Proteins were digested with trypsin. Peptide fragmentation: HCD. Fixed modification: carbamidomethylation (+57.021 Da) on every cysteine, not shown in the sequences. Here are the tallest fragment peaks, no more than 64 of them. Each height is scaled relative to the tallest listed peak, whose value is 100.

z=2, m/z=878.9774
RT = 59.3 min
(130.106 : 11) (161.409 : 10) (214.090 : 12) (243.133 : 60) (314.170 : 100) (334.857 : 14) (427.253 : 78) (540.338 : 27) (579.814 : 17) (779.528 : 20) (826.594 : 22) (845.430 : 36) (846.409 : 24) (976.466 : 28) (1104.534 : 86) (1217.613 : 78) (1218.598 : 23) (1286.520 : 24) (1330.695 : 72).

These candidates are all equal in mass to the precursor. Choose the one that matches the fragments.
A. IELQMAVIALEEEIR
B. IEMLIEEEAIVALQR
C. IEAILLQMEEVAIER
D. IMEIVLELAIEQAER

(C)

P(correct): 0.99
Fragment ions: b2 243.133; b3 314.170; b4 427.253; b5 540.338; y7 845.430; y8 976.466; y9 1104.534; y10 1217.613; y11 1330.695